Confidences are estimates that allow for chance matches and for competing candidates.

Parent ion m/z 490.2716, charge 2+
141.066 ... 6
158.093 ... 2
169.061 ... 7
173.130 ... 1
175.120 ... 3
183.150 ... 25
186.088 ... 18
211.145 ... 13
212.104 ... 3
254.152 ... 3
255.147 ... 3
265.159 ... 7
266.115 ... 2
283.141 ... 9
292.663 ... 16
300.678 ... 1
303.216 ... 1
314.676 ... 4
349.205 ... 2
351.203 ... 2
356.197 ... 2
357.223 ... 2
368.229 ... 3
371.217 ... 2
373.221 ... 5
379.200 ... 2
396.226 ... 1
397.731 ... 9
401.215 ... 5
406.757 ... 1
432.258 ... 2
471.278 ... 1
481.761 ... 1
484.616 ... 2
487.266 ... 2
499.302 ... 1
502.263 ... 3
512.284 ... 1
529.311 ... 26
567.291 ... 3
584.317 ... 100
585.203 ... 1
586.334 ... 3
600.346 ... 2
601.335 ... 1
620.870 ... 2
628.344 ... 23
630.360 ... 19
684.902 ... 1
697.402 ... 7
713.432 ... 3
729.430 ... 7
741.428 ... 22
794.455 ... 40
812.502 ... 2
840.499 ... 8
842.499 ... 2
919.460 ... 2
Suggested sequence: ANPLPNPTR, probability 99%
Mods: none
Formula: C42H70N14O13
Precursor mass error: +4.0 ppm
Cleavages seen: 6 of 8
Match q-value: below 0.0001
Protein match: Putative adenylylsulfate reductase-associated electron transfer protein QmoB (SAMN02745219_03060, A0A1M6L585)
Protein positions: 551-559
Neutral mass: 978.529 Da
Residues whose order the peaks leave open: A1-N2, P7-T8
Annotated peaks: y1 at 175.12, y3 at 373.22, y4 at 487.27, y5 at 584.32, y5 2+ at 292.66, y6 at 697.40, y6 2+ at 349.21, y7 at 794.46, y7 2+ at 397.73, b2 at 186.09, b3 at 283.14, b4 at 396.23, y3-NH3 at 356.20, y5-NH3 at 567.29, b2-NH3 at 169.06, b3-NH3 at 266.12, b4-NH3 at 379.20, a2 at 158.09, a3 at 255.15, a4 at 368.23, p-NH3 2+ at 481.76, internal PL-CO at 183.15, internal PL at 211.15, internal NP at 212.10
Probably co-isolated: TQRLEIVTPERK (3+, m/z 490.62): y2 at 303.22, y3 at 432.26, b4 at 499.30, y4 at 529.31, b5 at 628.34, y5 at 630.36, y6 at 729.43, b6 at 741.43, b7 at 840.50

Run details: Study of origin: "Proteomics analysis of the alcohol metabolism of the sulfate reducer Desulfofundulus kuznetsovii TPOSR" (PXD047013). Organism(s): Desulfofundulus sp. TPOSR. Experimental condition: strain: TPOSR (DSM 110707); genome: GCF_011393055.1; material: cells; treatment: lactate (20 mM) as electron donor; time: mid-exponential phase. Digested with trypsin. Spectra were acquired by HCD fragmentation; the instrument was Orbitrap Exploris 480.